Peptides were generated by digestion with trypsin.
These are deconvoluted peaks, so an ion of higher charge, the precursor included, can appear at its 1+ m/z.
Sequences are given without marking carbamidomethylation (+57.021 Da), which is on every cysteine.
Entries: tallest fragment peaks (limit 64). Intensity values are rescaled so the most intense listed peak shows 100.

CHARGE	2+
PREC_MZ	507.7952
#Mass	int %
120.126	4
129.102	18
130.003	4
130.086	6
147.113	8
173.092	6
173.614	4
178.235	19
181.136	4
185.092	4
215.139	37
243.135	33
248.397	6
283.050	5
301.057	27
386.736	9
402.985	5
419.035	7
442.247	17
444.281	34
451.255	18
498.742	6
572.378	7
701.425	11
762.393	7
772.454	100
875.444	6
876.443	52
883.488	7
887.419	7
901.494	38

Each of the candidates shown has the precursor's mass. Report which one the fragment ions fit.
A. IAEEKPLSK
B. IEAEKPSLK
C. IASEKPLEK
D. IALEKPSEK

The answer is B. How many b and y ions does each candidate match? 6 for A, 9 for B, 3 for C and 3 for D.

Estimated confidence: 99%
What each peak is: y1 (147.113); y4 (444.281); y5 (572.378); y6 (701.425); y7 (772.454); y7++ (386.736); y8 (901.494); y8++ (451.255); b2 (243.135); y1-H2O (129.102); y1-NH3 (130.086); y8-H2O (883.488); y8-H2O++ (442.247); a2 (215.139); internal-PS (185.092)